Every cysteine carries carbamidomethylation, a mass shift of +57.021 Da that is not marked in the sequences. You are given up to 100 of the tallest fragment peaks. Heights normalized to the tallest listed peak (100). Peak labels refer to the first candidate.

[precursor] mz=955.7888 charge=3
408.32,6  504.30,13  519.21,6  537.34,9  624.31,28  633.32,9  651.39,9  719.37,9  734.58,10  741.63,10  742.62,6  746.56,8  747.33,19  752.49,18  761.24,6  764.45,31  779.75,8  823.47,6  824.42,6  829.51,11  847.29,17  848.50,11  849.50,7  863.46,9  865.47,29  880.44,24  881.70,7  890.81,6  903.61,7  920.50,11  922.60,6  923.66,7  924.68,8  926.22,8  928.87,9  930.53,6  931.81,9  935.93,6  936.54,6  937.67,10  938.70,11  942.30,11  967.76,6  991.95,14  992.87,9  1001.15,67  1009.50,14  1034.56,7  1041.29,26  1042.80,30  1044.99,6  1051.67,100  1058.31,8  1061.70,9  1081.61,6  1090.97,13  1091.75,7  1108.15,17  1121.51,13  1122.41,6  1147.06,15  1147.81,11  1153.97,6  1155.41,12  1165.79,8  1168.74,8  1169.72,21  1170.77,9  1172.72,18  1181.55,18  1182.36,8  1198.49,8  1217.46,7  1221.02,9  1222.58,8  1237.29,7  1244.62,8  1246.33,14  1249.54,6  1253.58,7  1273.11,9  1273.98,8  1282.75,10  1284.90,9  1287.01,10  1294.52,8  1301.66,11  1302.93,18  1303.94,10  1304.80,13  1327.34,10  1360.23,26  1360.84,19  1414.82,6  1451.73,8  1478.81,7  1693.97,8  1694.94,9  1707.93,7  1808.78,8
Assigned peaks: 408.32 y3, 537.34 y4, 624.31 y5, 752.49 y6, 880.44 y7, 1009.50 y8, 1301.66 y10, 1414.82 y11, 1001.15 y17++, 1051.67 y18++, 1108.15 y19++, 1181.55 y20++, 1246.33 y21++, 1302.93 y22++, 504.30 b4, 651.39 b5, 764.45 b6, 865.47 b7, 1061.70 b9, 1304.80 b12, 1451.73 b13, 1693.97 b15, 928.87 b16++, 1121.51 b19++, 519.21 y4-H2O, 863.46 y7-NH3, 1042.80 y18-H2O++, 1237.29 y21-H2O++, 633.32 b5-H2O, 1172.72 y20-H2O++ or y9, 1694.94 b15 isotope
Potential peptides:
1) FNIEFITPVDGAFLEYEQQSENFK	99%
Chemical formula: C133H189N29O42
Theoretical neutral mass: 2864.3545 Da
Precursor error: -3.5 ppm
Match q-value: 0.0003
Source protein: DNA-directed RNA polymerase subunit epsilon (rpoY, O31718)
Organism: Bacillus subtilis
Measured neutral mass: 2864.345 Da

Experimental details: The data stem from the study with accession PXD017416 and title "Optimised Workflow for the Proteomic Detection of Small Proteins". The sample was prepared from Bacillus subtilis subsp. subtilis str. 168. Sample conditions: strain: 168 trp+; material: cells (intracellular proteins); extract: Lys-C digest; method: LTQ Orbitrap Elite, CID. Tandem mass spectra were obtained by CID. MS2 resolution: low (0.5 m/z tolerance).